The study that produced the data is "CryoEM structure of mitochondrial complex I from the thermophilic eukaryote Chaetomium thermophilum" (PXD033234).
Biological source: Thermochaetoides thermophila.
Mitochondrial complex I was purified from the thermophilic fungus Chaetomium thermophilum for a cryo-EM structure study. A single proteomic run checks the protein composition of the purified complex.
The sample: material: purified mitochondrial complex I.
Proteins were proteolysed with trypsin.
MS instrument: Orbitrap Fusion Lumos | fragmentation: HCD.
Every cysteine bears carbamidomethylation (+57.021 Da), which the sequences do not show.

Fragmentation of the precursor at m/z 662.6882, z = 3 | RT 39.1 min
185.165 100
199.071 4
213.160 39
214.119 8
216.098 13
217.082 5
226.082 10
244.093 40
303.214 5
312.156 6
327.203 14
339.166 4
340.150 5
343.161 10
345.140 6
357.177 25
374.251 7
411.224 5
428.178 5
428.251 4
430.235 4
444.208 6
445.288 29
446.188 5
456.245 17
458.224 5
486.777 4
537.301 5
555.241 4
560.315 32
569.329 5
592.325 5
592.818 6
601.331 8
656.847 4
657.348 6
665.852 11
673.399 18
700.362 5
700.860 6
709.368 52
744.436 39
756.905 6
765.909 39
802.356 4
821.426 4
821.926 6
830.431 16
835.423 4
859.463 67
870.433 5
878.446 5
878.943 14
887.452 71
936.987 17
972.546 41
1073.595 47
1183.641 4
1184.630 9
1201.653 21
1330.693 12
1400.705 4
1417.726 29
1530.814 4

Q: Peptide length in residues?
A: 18 amino acid residues.

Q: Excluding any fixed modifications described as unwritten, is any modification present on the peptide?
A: None to report.

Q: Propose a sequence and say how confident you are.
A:
* IVNELSEQTLDAIDAAKR [99%]

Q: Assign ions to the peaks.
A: 185.165: a2, 199.071: internal-SE-H2O, 213.160: b2, 214.119: internal-VN, 216.098: internal-NE-CO, 217.082: internal-SE, 226.082: internal-NE-H2O, 244.093: internal-NE, 303.214: y2, 327.203: b3, 339.166: internal-NEL-H2O, 343.161: internal-VNE, 345.140: internal-SEQ, 357.177: internal-NEL, 374.251: y3, 428.251: a4, 430.235: y8^2+, 444.208: internal-NELS, 445.288: y4, 446.188: internal-SEQT, 456.245: b4, 458.224: internal-LSEQ, 486.777: y9^2+, 537.301: y10^2+, 560.315: y5, 569.329: b5, 592.325: y11-H2O^2+, 592.818: y11-NH3^2+, 601.331: y11^2+, 656.847: y12-H2O^2+, 657.348: y12-H2O^2+ iso1, 665.852: y12^2+, 673.399: y6, 700.362: y13-H2O^2+, 700.860: y13-NH3^2+, 709.368: y13^2+, 744.436: y7, 756.905: y14-H2O^2+, 765.909: y14^2+, 821.426: y15-H2O^2+, 821.926: y15-H2O^2+ iso1, 830.431: y15^2+, 859.463: y8, 878.446: y16-H2O^2+, 878.943: y16-NH3^2+, 887.452: y16^2+, 936.987: y17^2+, 972.546: y9, 1073.595: y10, 1183.641: y11-H2O, 1184.630: y11-NH3, 1201.653: y11, 1330.693: y12, 1400.705: y13-NH3, 1417.726: y13, 1530.814: y14

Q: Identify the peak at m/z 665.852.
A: mz=665.852; ion=y12^2+; description=the last 12 residues (EQTLDAIDAAKR), charge 2+